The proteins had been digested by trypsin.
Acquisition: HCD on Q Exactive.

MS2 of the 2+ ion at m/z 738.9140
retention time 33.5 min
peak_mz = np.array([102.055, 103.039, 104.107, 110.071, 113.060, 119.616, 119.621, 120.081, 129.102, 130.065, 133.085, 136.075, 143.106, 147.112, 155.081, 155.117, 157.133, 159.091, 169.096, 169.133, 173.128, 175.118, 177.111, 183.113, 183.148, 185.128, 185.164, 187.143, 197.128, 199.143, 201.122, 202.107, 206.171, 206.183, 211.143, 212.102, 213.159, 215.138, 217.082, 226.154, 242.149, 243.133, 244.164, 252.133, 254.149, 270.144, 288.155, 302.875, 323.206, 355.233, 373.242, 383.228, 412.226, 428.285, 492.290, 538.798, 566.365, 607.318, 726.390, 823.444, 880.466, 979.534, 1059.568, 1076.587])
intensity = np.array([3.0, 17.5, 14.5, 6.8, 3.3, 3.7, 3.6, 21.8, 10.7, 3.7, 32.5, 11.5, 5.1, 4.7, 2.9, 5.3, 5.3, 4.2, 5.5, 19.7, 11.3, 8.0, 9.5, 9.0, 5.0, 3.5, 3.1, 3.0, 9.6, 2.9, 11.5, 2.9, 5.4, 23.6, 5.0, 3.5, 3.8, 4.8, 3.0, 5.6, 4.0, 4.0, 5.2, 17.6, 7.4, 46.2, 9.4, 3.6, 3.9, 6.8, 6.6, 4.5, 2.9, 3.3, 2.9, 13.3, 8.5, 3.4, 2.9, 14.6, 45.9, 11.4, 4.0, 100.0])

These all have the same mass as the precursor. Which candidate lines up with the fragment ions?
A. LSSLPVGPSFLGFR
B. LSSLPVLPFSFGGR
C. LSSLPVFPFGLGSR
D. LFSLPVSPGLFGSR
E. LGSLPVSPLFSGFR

A, namely LSSLPVGPSFLGFR. Matched ions (b and y): 11 for A, 7 for B, 7 for C, 1 for D and 4 for E.

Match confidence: 99%
Peak assignments: 120.08 is imm F; 155.08 is GP internal; 169.13 is PV-28 internal; 173.13 is a2; 175.12 is y1; 183.11 is b2-18; 183.15 is LP-28 internal; 197.13 is PV internal; 201.12 is b2; 211.14 is LP internal; 254.15 is PVG internal; 270.14 is b3-18; 288.16 is b3; 383.23 is b4-18; 412.23 is y7^2; 492.29 is y4; 538.80 is y10^2; 726.39 is y6; 823.44 is y7; 880.47 is y8; 979.53 is y9; 1059.57 is y10-17; 1076.59 is y10